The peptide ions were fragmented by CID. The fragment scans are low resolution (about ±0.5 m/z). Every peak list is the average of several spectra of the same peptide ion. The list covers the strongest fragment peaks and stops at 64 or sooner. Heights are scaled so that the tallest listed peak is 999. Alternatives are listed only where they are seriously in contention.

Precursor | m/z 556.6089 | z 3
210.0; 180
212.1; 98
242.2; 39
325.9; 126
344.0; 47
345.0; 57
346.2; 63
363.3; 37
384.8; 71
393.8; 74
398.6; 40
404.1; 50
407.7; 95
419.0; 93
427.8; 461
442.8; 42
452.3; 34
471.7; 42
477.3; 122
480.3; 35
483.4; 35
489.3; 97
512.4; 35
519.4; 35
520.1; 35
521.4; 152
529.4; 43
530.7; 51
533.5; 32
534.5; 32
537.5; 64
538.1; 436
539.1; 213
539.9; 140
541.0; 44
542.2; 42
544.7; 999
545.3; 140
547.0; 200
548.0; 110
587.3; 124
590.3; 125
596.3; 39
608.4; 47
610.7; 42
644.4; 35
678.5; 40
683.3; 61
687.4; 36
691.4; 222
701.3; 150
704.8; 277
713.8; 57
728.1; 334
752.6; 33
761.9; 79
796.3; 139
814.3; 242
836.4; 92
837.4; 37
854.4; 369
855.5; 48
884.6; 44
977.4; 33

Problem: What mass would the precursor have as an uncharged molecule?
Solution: Using (m/z − 1.00728) × 3, the mass is 1666.805 Da.

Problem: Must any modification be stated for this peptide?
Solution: No, none.

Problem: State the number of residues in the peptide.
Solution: 15 residues in total.

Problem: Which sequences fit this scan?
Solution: LQTEGDGIYTLNSEK
Assignment confidence: 99%

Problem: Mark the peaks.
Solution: {"y(3) +SEK": 363.3, "y(4) +N": 477.3, "y(5) +L": 590.3, "y(6) +T": 691.4, "y(7) +Y": 854.4, "y(7)²⁺": 427.8, "y(13)²⁺": 713.8, "b(2) +LQ": 242.2, "b(5) +TEG": 529.4, "b(7) +DG": 701.3, "b(8) +I": 814.3, "b(8)²⁺": 407.7, "b(9) +Y": 977.4, "b(9)²⁺": 489.3, "b(11)²⁺ +TL": 596.3, "y(7)-H2O": 836.4, "y(13)-H2O²⁺": 704.8, "b(7)-H2O": 683.3, "b(11)-H2O²⁺": 587.3, "y(7)+i": 855.5}

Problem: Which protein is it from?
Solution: Haptoglobin (Hp, P06866), residues 58 to 72.